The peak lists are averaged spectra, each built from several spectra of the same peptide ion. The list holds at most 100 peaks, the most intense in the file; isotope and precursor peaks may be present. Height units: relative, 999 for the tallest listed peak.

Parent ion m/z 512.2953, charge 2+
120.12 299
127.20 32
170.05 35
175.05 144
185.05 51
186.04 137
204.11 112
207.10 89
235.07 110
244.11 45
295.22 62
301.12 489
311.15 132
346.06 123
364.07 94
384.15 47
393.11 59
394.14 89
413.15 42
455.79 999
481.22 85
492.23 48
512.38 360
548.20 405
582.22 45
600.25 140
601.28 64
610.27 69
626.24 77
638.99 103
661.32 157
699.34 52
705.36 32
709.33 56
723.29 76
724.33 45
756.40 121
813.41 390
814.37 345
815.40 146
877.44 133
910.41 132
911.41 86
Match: LPGGVTPTPGK (0.99)
Mods: none
Intensity explained: 50%
Assignments: 204.11 = y2+ +GK | 301.12 = y3+ +P | 600.25 = y6+ +TPT | 699.34 = y7+ +V | 756.40 = y8+ +G | 813.41 = y9+ +G | 910.41 = y10+ +P | 455.79 = y10++ | 723.29 = b8+ | 877.44 = b10+ +PG | 186.04 = y2-H2O+ | 384.15 = y4-H2O+ | 481.22 = y5-H2O+ | 582.22 = y6-H2O+ | 705.36 = b8-H2O+ | 601.28 = y6+ isotope | 724.33 = b8+ isotope | 911.41 = y10+ isotope

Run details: organism=Zea mays. MS2 fragmentation method: HCD. Expect fragment mass errors of up to 0.5 m/z.